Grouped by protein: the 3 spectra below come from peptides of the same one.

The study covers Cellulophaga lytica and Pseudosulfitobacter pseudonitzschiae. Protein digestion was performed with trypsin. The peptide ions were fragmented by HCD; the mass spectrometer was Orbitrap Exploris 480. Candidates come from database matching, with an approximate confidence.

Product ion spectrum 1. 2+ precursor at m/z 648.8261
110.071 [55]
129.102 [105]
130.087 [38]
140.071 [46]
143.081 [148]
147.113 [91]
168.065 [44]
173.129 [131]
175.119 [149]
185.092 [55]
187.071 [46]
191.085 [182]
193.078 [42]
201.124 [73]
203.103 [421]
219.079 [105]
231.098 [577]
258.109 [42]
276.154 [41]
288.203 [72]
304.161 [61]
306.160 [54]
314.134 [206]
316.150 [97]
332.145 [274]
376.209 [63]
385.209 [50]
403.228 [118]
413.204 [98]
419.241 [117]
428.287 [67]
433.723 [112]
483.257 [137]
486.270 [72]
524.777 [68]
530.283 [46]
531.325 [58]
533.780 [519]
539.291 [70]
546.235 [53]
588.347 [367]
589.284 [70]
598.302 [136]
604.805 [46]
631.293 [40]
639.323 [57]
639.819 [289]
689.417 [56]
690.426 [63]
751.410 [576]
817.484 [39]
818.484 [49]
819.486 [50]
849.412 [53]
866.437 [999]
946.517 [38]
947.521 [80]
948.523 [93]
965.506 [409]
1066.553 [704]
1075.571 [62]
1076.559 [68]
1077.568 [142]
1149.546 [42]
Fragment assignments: 175.119 y1 | 304.161 y2 | 403.228 y3 | 531.325 y4 | 588.347 y5 | 751.410 y6 | 376.209 y6++ | 866.437 y7 | 433.723 y7++ | 965.506 y8 | 483.257 y8++ | 1066.553 y9 | 533.780 y9++ | 598.302 y10++ | 231.098 b2 | 332.145 b3 | 849.412 y7-NH3 | 524.777 y9-H2O++ | 314.134 b3-H2O | 413.204 b4-H2O | 203.103 a2 | 639.819 precursor-H2O++ | 173.129 int. TV-CO | 201.124 int. TV | 316.150 int. TVD
Ranking:
- TETVDYGKVER, 0.99

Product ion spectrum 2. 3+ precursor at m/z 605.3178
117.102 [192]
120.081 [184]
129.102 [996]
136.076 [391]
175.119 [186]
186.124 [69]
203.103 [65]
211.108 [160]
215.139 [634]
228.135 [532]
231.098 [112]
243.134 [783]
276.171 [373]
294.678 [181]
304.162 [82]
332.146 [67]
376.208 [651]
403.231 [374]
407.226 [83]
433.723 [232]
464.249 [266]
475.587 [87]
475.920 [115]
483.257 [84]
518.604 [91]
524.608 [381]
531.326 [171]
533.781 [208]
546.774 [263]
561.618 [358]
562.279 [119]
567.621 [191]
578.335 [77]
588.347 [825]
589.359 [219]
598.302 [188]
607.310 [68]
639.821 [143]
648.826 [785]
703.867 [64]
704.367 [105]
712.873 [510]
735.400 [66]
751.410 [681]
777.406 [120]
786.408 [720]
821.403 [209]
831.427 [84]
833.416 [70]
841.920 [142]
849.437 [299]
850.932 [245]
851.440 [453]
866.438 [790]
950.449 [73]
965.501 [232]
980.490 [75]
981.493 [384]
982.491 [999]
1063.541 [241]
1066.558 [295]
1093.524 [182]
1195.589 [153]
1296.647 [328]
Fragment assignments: 175.119 y1 | 304.162 y2 | 403.231 y3 | 531.326 y4 | 588.347 y5 | 294.678 y5++ | 751.410 y6 | 376.208 y6++ | 866.438 y7 | 433.723 y7++ | 965.501 y8 | 483.257 y8++ | 1066.558 y9 | 533.781 y9++ | 1195.589 y10 | 598.302 y10++ | 1296.647 y11 | 648.826 y11++ | 712.873 y12++ | 475.587 y12+++ | 786.408 y13++ | 524.608 y13+++ | 850.932 y14++ | 567.621 y14+++ | 243.134 b2 | 849.437 b7 | 1063.541 b9 | 639.821 y11-H2O++ | 703.867 y12-H2O++ | 704.367 y12-NH3++ | 777.406 y13-H2O++ | 841.920 y14-H2O++ | 831.427 b7-H2O | 215.139 a2 | 186.124 int. GK | 203.103 int. TE-CO | 231.098 int. TE | 276.171 int. FK | 332.146 int. TET | 120.081 Imm-F | 136.076 Imm-Y | 475.920 y12+++ iso1 | 851.440 y14++ iso1
Ranking:
- IEFKTETVDYGKVER, 0.99

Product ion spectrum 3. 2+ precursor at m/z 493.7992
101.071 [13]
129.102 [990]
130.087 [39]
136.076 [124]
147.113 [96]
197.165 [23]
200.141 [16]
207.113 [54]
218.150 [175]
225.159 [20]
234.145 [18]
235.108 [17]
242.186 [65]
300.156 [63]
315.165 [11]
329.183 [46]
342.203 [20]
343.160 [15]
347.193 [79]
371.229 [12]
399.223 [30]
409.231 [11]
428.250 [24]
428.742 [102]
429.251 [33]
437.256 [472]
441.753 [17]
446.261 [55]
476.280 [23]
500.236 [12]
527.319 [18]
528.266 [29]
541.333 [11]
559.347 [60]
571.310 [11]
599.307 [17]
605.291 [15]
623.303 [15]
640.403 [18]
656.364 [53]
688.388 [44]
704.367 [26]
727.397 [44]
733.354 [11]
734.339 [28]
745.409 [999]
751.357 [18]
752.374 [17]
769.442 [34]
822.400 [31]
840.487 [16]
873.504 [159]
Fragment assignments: 147.113 y1 | 218.150 y2 | 347.193 y3 | 446.261 y4 | 559.347 y5 | 688.388 y6 | 745.409 y7 | 873.504 y8 | 437.256 y8++ | 242.186 b2 | 428.250 b4 | 541.333 b5 | 640.403 b6 | 769.442 b7 | 840.487 b8 | 129.102 y1-H2O | 130.087 y1-NH3 | 200.141 y2-H2O | 329.183 y3-H2O | 727.397 y7-H2O | 428.742 y8-NH3++ | 225.159 b2-NH3 | 300.156 int. GEL | 315.165 int. KGE | 342.203 int. ELV | 399.223 int. GELV
Ranking:
- IKGELVEAK, 0.99

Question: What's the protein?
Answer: DUF1573 domain-containing protein (Celly_0580, F0RAM2, Cellulophaga lytica).

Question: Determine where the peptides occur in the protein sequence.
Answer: IEFKTETVDYGKVER (27-41), TETVDYGKVER (31-41), IKGELVEAK (120-128).

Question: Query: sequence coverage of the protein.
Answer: They cover 24 of 132 residues (18%).